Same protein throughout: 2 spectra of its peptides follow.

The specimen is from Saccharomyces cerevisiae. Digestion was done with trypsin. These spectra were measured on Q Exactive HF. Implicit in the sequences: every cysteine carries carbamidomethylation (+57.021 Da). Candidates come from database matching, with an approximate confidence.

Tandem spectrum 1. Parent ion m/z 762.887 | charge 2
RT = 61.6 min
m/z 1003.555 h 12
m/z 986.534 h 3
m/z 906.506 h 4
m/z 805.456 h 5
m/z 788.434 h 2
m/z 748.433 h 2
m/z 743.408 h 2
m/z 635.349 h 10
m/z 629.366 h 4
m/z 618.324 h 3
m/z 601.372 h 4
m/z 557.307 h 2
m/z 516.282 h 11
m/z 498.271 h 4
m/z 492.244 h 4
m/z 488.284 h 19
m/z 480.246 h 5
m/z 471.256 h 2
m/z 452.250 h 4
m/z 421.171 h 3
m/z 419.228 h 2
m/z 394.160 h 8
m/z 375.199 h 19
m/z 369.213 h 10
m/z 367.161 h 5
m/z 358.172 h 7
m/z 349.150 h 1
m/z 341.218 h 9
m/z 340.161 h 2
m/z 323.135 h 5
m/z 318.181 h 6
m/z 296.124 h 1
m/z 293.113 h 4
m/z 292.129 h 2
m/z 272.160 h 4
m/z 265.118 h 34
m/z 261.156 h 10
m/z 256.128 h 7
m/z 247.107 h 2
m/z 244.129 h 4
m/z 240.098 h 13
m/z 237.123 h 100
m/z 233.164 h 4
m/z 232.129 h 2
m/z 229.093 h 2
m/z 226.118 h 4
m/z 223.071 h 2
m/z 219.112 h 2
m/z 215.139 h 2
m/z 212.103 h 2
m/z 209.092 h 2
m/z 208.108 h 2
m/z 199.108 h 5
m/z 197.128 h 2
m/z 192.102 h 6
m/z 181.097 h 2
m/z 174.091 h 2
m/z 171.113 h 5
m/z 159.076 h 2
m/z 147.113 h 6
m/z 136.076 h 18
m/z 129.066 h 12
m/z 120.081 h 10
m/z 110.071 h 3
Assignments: immonium F = 120.081, immonium Y = 136.076, y1 = 147.113, int TG = 159.076, int GL = 171.113, int PT-H2O = 181.097, int PT = 199.108, int QP = 226.118, int NN = 229.093, a2 = 237.123, y2-NH3 = 244.129, b2-H2O = 247.107, int PTG = 256.128, y2 = 261.156, b2 = 265.118, int TGL = 272.160, int YE = 293.113, int GLF = 318.181, y3-NH3 = 358.172, int PTGL = 369.213, y3 = 375.199, b3 = 394.160, int TGLF = 419.228, int YEQ = 421.171, y4-NH3 = 471.256, y4 = 488.284, int PTGLF = 516.282, y10-H2O^2 = 557.307, y5-NH3 = 618.324, int PTGLFI = 629.366, y5 = 635.349, y6 = 748.433, y7-NH3 = 788.434, y7 = 805.456, y8 = 906.506, y9-NH3 = 986.534, y9 = 1003.555
Ranking:
  TYEQPTGLFINNK (99%)

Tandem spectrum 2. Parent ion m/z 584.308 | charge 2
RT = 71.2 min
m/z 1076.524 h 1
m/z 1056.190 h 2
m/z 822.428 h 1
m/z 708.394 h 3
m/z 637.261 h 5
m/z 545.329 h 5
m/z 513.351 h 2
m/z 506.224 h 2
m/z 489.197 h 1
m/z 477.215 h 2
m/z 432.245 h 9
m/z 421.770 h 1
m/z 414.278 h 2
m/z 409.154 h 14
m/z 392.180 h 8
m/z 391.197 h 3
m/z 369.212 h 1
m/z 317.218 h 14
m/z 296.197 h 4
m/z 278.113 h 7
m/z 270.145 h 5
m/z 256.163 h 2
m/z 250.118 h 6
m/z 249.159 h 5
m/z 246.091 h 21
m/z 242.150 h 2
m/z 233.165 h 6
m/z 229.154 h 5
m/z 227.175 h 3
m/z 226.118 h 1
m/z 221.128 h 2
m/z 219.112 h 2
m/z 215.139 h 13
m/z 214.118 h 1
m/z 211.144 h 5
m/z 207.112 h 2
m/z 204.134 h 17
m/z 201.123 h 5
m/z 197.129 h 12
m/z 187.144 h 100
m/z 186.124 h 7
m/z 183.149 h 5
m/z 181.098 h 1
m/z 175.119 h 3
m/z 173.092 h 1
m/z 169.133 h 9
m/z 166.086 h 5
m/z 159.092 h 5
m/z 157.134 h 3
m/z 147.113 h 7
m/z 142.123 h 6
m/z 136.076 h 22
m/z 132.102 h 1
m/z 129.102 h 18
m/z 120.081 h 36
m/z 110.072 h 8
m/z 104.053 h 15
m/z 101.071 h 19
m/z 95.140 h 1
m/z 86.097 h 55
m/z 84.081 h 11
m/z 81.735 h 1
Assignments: immonium K-NH3 = 84.081, immonium L/I = 86.097, immonium M = 104.053, y1-H2O = 129.102, immonium Y = 136.076, y1 = 147.113, y2-H2O = 186.124, a2 = 187.144, b2-H2O = 197.129, y2 = 204.134, b2 = 215.139, int MN = 246.091, int NY-CO = 250.118, int NY = 278.113, y3 = 317.218, int NYI = 391.197, int YID = 392.180, int MNY = 409.154, y4 = 432.245, int NYID = 506.224, y5 = 545.329, y6 = 708.394, y7 = 822.428
Ranking:
  TIMNYIDIGK (99%)

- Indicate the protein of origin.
  Magnesium-activated aldehyde dehydrogenase, cytosolic (ALD6, P54115).

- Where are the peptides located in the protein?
  TYEQPTGLFINNK (21-33), TIMNYIDIGK (357-366).

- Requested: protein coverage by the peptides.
  Sequence coverage is 5% (23 of 500 residues).